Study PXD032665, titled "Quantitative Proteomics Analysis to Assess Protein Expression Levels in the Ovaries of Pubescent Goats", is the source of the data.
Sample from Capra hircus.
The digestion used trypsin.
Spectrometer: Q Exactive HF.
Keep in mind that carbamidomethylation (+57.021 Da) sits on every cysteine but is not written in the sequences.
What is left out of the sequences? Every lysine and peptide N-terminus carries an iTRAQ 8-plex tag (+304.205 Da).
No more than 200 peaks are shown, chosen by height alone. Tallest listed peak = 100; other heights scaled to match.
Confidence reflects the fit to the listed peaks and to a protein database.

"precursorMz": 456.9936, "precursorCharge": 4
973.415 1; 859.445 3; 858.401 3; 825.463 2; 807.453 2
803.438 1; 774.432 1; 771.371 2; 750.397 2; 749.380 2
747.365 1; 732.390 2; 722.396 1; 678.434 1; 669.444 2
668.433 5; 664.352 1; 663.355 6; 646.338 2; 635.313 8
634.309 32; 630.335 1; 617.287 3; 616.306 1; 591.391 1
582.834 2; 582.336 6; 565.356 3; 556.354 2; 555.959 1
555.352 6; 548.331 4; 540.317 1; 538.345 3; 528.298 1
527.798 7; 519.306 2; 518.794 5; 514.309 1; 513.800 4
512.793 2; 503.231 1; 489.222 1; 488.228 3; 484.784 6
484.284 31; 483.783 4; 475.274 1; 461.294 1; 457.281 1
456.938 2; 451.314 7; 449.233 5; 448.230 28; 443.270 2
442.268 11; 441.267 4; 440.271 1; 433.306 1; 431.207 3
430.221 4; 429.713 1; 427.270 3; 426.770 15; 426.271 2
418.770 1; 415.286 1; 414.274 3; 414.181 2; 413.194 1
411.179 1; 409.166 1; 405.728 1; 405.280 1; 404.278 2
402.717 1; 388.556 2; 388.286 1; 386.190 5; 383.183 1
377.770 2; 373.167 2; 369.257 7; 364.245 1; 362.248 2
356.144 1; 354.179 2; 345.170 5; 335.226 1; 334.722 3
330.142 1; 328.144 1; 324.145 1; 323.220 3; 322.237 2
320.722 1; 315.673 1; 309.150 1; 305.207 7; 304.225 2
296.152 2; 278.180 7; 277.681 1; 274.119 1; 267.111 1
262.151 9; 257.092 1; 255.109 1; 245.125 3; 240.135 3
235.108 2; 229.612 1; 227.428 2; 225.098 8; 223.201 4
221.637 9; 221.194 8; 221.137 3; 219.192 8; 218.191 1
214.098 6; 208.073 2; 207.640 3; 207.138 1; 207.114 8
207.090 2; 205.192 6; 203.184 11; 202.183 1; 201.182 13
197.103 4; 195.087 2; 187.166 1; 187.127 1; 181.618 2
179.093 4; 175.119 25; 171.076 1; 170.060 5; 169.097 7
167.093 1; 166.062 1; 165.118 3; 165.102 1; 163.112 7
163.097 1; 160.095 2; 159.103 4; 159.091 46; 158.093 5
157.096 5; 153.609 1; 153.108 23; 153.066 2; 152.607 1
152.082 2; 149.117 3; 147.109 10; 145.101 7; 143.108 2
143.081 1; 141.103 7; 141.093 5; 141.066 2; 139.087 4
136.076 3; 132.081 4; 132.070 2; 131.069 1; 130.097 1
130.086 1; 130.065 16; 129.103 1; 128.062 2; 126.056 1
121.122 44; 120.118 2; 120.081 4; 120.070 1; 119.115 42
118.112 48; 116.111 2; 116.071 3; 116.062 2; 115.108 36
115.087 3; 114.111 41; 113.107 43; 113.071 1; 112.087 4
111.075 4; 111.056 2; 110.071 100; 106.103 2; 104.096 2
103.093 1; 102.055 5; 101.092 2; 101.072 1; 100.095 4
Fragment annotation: y1 +R = 175.119, y2 +S = 262.151, y3 +W = 448.230, y4 +W = 634.309, y5 +H = 771.371, y5(2+) = 386.190, y6 +S = 858.401, y7 +D = 973.415, b1(2+) +K = 369.257, b2(2+) +D = 426.770, b3(2+) +D = 484.284, b4(2+) +S = 527.798, y1-NH3 = 158.093, y2-NH3 = 245.125, y3-H2O = 430.221, y3-NH3 = 431.207, y4-H2O = 616.306, y4-NH3 = 617.287, y4-NH3(2+) = 309.150, b3-H2O(2+) = 475.274, b4-H2O(2+) = 518.794, internal SH-CO = 197.103, internal SH-H2O = 207.090, internal SH = 225.098, internal WS = 274.119, internal HW-CO = 296.152, internal HW = 324.145, internal WW-CO = 345.170, internal WW = 373.167, internal SHW = 411.179, H immonium = 110.071, R-NH3 immonium = 112.087, W immonium = 159.091, reporter = 113.107, reporter = 114.111, reporter = 115.108, reporter = 116.111, reporter = 118.112, reporter = 119.115, reporter = 120.118, reporter = 121.122, H immonium 13C = 111.075, W immonium 13C = 160.095, b2(2+) 13C = 427.270, y3 13C = 449.233, b3(2+) 13C = 484.784, b4(2+) 13C = 528.298, y4 13C = 635.313
Proposed sequence: KDDSHWWSR
Chance of being right: 0.99
Mods: only the fixed ones; Calculated mass: 1823.9528 Da; Precursor error: -4.1 ppm; Bond coverage: 8 of 8; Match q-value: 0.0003; Neutral mass: 1823.945 Da; Order not shown by the fragments: none